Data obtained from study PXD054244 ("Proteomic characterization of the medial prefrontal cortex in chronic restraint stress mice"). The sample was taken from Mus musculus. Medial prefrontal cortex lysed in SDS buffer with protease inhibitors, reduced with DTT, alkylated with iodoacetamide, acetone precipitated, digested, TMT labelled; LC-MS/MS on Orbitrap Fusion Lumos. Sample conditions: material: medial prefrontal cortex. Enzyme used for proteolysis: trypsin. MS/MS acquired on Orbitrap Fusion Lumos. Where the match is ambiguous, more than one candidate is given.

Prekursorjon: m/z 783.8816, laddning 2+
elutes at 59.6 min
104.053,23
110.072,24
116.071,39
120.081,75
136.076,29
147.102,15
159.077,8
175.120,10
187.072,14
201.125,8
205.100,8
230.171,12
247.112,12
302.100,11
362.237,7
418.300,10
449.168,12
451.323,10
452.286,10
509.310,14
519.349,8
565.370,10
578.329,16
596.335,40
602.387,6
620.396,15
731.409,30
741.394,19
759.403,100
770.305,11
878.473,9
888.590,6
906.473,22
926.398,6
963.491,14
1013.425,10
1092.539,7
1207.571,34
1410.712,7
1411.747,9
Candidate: [+304.2071]-GFSYFGEDLMP
Confidence in the match: almost certain
Mods: a TMTpro tag on the N-terminus
Error: +5.7 ppm
What each peak is:
* 104.053 = Imm-M
* 116.071 = y1
* 120.081 = Imm-F
* 136.076 = Imm-Y
* 159.077 = int. GE-CO
* 187.072 = int. GE
* 205.100 = int. FG
* 247.112 = y2
* 302.100 = int. GED
* 362.237 = b1
* 449.168 = int. FGED
* 509.310 = b2
* 578.329 = b3-H2O
* 596.335 = b3
* 731.409 = a4
* 741.394 = b4-H2O
* 759.403 = b4
* 878.473 = a5
* 906.473 = b5
* 963.491 = b6
* 1092.539 = b7
* 1207.571 = b8